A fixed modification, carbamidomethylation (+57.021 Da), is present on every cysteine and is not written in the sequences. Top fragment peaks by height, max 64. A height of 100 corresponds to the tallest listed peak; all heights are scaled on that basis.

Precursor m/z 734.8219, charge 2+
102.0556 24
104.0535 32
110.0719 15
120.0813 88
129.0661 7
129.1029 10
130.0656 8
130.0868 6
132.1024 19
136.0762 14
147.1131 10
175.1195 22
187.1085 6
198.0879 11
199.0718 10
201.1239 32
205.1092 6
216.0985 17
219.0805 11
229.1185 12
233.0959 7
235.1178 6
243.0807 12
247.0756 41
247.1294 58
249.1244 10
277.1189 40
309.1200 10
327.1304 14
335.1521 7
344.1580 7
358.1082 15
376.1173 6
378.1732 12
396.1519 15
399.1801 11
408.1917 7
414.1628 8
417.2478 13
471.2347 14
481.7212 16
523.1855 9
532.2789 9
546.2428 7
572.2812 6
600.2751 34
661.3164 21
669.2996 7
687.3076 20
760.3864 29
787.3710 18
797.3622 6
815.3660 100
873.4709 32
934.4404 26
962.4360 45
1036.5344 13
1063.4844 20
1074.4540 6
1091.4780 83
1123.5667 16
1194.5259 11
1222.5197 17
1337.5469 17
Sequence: RAGGEESQFEMDI
Conf.: 99%
Modified residues: none | Calculated monoisotopic mass: 1467.6300 Da | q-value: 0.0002 | Protein: Eukaryotic translation initiation factor 4E-binding protein 1 (EIF4EBP1, Q13541) | Location: 106-118 | Observed mass: 1467.629 Da | Order not fixed by the main ion series: R1-E5
Fragment matches: 132.1024: y1; 247.1294: y2; 378.1732: y3; 471.2347: b5; 600.2751: b6; 687.3076: b7; 344.1580: b7^2+; 815.3660: b8; 408.1917: b8^2+; 962.4360: b9; 481.7212: b9^2+; 1091.4780: b10; 546.2428: b10^2+; 1222.5197: b11; 1337.5469: b12; 229.1185: y2-H2O; 669.2996: b7-H2O; 335.1521: b7-H2O^2+; 797.3622: b8-H2O; 399.1801: b8-H2O^2+; 1074.4540: b10-NH3; 572.2812: a6; 787.3710: a8; 934.4404: a9; 1063.4844: a10; 1194.5259: a11; 129.0661: int. AG; 198.0879: int. SQ-H2O; 216.0985: int. SQ; 219.0805: int. MD-CO; 247.0756: int. MD; 249.1244: int. FE-CO; 277.1189: int. FE; 358.1082: int. EMD-H2O; 376.1173: int. EMD; 523.1855: int. FEMD; 102.0556: immonium E; 104.0535: immonium M; 120.0813: immonium F
Another precursor seems to contribute: ESQSYLVEDLER (2+), giving 175.1195: y1; 417.2478: y3; 661.3164: y5; 760.3864: y6; 873.4709: y7; 1036.5344: y8; 1123.5667: y9

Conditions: Taxonomy: Homo sapiens. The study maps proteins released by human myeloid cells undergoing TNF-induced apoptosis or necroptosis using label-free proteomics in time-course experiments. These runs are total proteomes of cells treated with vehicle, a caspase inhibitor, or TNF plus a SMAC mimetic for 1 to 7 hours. Recorded for this sample: time: 7 h; method: label-free. Protease: trypsin. The peptide ions were fragmented by HCD.